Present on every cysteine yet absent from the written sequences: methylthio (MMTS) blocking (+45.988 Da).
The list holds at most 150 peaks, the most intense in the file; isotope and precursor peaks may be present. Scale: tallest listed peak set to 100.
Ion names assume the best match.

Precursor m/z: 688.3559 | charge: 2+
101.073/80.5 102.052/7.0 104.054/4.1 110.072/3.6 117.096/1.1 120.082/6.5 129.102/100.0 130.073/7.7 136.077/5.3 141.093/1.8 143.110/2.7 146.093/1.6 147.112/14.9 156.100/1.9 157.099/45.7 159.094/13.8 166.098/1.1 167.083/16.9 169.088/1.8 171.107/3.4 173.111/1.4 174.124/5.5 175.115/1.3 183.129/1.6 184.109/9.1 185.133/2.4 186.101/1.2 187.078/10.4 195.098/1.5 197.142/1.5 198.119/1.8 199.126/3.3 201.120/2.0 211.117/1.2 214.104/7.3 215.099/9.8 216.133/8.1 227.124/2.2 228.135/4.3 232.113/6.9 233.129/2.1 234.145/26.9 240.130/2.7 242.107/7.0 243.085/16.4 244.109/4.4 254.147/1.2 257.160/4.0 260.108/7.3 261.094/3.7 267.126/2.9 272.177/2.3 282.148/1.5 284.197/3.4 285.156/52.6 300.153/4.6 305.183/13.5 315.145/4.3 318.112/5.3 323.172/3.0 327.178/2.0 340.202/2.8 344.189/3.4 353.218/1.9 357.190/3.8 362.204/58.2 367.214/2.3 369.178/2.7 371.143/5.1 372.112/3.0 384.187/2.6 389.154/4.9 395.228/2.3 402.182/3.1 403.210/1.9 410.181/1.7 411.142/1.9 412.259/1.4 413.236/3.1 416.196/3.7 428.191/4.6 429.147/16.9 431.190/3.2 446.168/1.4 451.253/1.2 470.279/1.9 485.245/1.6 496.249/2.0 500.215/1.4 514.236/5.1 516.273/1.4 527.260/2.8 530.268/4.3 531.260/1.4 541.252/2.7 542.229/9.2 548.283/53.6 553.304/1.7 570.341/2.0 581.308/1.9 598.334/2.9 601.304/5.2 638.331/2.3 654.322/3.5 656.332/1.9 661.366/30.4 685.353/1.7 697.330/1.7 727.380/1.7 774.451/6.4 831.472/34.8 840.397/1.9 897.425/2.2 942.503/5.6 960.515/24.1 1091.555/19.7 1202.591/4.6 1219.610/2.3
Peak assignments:
147.112,y1
234.145,y2
305.183,y3
362.204,y4
548.283,y5
661.366,y6
774.451,y7
831.472,y8
960.515,y9
1091.555,y10
1219.610,y11
157.099,b2
285.156,b3
416.196,b4
216.133,y2-H2O
344.189,y4-H2O
530.268,y5-H2O
531.260,y5-NH3
942.503,y9-H2O
1202.591,y11-NH3
601.304,y11-H2O++
697.330,b7-H2O
129.102,a2
257.160,a3
228.135,int VQ
232.113,int QM-CO
244.109,int WG
260.108,int QM
284.197,int GLL
300.153,int EGL
315.145,int WGA
318.112,int MEG
357.190,int LWG
446.168,int QMEG
470.279,int GLLW
104.054,imm. M
159.094,imm. W
Rank 1: GVQMEGLLWGASK (high, 99%)
PTMs: none
Chemical formula: C61H98N16O18S
Theoretical neutral mass: 1374.6966 Da
Error: +0.5 ppm
Matched intensity: 62%
Bond coverage: 11 of 12
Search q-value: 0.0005
Neutral mass: 1374.697 Da

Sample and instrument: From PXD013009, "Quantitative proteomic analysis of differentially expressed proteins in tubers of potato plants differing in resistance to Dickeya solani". The material is from Solanum tuberosum. Recorded for this sample: material: tuber tissue. Enzyme used for proteolysis: trypsin. Note that the instrument was Q Exactive.